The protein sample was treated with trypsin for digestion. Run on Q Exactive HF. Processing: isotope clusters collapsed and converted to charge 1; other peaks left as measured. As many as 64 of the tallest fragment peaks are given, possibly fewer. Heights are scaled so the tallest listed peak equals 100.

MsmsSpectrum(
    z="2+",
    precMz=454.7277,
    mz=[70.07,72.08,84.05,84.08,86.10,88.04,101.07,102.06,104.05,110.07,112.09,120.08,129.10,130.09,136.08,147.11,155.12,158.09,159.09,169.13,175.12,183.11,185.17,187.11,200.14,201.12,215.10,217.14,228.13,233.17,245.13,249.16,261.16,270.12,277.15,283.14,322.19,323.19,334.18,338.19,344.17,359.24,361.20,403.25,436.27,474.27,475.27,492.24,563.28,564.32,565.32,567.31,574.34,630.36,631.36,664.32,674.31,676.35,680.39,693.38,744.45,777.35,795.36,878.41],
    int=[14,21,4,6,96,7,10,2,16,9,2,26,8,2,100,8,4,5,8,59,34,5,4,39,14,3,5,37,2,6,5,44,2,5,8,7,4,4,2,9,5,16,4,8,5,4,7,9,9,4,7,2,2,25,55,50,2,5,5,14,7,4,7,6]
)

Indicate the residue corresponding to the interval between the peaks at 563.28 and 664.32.
Measured gap 101.04 versus residue mass 101.05: a match to threonine (T).

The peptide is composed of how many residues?
7 residues long.

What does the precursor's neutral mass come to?
By the relation M = (m/z − 1.00728) × 2, M is 907.441 Da.

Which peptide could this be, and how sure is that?
1. LMTAMWR (99%)

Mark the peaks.
86.10 → imm(L/I)
104.05 → imm(M)
112.09 → imm(R-NH3)
158.09 → y1-NH3
159.09 → imm(W)
175.12 → y1
217.14 → a2
245.13 → b2
344.17 → y2-NH3
361.20 → y2
492.24 → y3
563.28 → y4
664.32 → y5
777.35 → y6-H2O
795.36 → y6

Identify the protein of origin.
NmrA-like domain-containing protein (SMACR_05656, A0A8S8ZG92), residues 181 to 187.

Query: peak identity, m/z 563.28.
m/z 563.28, ion y4, the last 4 residues (AMWR), charge 1+.

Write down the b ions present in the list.
b2.